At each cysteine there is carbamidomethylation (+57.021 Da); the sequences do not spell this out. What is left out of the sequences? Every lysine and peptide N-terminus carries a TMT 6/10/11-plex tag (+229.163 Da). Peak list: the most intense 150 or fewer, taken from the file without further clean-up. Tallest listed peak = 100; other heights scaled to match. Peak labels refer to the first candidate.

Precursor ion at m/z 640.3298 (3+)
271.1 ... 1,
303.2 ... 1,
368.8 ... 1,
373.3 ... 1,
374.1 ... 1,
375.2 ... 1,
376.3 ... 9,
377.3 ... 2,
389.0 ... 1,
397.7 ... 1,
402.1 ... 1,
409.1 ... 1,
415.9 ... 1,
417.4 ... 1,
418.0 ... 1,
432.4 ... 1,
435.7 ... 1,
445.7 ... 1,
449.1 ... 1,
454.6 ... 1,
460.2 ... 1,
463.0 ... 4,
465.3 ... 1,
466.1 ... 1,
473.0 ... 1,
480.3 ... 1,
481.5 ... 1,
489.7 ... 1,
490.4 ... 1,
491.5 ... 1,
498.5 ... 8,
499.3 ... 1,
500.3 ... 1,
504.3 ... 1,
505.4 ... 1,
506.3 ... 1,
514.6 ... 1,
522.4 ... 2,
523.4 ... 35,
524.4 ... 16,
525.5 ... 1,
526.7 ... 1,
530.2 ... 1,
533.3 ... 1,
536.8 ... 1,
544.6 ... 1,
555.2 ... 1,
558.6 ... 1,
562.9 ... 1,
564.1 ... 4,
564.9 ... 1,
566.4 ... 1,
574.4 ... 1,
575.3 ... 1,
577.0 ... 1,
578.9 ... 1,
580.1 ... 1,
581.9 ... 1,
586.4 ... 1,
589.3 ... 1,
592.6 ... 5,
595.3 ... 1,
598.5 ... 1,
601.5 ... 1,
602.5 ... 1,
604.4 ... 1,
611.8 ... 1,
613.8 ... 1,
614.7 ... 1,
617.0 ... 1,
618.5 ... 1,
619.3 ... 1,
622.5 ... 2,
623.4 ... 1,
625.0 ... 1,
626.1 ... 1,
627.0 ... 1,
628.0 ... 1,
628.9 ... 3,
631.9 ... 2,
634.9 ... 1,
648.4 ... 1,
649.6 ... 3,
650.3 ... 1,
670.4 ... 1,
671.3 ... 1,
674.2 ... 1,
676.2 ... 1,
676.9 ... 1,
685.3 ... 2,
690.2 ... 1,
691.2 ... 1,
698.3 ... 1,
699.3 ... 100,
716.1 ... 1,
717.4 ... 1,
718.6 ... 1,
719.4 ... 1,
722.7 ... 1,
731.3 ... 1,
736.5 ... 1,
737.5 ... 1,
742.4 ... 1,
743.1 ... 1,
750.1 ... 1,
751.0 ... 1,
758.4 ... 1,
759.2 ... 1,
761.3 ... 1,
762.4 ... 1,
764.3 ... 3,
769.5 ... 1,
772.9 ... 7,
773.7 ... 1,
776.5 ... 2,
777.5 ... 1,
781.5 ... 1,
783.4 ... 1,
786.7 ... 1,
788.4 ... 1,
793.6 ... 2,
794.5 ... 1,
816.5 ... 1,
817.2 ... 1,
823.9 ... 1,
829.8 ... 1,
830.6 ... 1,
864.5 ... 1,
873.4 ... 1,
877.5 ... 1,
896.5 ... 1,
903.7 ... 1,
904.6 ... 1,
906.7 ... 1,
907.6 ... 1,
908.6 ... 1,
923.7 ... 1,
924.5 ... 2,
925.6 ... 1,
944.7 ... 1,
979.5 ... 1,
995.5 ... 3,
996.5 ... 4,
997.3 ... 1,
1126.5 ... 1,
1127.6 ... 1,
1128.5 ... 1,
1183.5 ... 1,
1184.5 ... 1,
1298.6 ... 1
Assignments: 376.3 is y1, 523.4 is y2, 622.5 is y3, 463.0 is y6++, 564.1 is b7++, 592.6 is b8++, 649.6 is b9++, 776.5 is y5-NH3, 498.5 is y7++ or b6++, 377.3 is y1 13C, 524.4 is y2 13C, 777.5 is y5-NH3 13C
Best match: WNACYAMGNVFK
Probability correct: 0.99
Monoisotopic mass: 1917.9635 Da; Matched intensity: 33%; Backbone bonds with an ion: 6 of 11; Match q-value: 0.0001; Protein match: HEAT repeat-containing protein 6 (HEATR6, Q6AI08); Position in protein: 974-985; Protein's organism: Homo sapiens; Neutral mass: 1917.968 Da; Order not fixed by the main ion series: W1-A6

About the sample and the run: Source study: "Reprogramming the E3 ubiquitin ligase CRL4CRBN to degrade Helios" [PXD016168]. Source organism: Homo sapiens. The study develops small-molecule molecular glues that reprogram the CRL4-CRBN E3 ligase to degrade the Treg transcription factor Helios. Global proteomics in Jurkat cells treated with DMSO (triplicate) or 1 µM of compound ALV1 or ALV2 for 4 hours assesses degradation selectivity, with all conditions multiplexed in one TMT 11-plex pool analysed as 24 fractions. Conditions of this sample: run type: fraction series; strain: Jurkat; material: cells; health: T-cell acute lymphoblastic leukemia cell line; time: 4 hours; tmt channels: vehicle (DMSO) x3, ALV1 1 µM, ALV2 1 µM; fraction: 11. The protein sample was treated with trypsin for digestion. Measured on Orbitrap Fusion Lumos (CID). Fragment tolerance: 0.5 m/z.